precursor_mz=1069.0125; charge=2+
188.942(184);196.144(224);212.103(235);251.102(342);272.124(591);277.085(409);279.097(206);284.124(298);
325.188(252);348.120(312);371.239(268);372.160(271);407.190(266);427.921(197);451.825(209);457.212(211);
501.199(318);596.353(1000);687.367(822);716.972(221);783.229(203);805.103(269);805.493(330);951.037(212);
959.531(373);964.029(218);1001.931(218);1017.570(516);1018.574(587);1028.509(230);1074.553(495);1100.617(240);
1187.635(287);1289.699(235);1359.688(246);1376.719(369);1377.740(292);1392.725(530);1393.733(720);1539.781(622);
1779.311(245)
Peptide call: QIM[Oxidation]ELM[Oxidation]DAVDSYIPQPVR (0.90)
Modifications: oxidation on M3 and oxidation on M6; Elemental formula: C92H149N23O31S2; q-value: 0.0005; Protein: Elongation factor Tu (tuf, Q8KAH0); Location: 187-204; Species: Chlorobaculum tepidum; Precursor neutral mass: 2136.010 Da; Stretches of unproven order: Q1-M6, D7-V9, S11-I13, P14-Q15, P16-R18
Interpreted peaks:
- y5, 596.35
- y9, 1074.55
- y8, 959.53
- b4-NH3, 501.20
- b3-NH3, 372.16
- y3, 371.24
- b3-CH4SO, 325.19
- y12, 1359.69

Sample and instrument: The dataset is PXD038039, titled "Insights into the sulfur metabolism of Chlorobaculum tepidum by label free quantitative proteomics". Taxon: Chlorobaculum tepidum TLS. Conditions of this sample: material: whole cell lysate; time: 20 hours post incubation. Protease used: trypsin. Precursor fragmentation: HCD.